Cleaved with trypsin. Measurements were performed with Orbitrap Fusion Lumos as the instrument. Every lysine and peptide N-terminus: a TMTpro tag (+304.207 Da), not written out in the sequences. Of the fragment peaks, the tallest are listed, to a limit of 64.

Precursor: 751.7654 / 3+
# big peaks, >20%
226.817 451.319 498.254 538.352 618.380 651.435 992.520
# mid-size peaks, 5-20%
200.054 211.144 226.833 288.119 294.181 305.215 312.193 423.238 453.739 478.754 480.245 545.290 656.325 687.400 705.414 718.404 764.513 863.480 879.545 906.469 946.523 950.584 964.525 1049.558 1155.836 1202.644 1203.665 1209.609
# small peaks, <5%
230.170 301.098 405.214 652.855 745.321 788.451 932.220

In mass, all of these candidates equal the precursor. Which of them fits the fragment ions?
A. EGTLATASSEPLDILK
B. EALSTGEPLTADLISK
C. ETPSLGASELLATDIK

Candidate B.

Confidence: very high
Peaks accounted for:
* 211.144 = int(PL)
* 288.119 = int(TGE)
* 294.181 = int(PLT-H2O)
* 305.215 = tag ion
* 312.193 = int(PLT)
* 451.319 = y1
* 498.254 = int(PLTAD)
* 538.352 = y2
* 618.380 = b3
* 651.435 = y3
* 687.400 = b4-H2O
* 705.414 = b4
* 764.513 = y4
* 788.451 = b5-H2O
* 863.480 = b6
* 879.545 = y5
* 950.584 = y6
* 964.525 = a7
* 992.520 = b7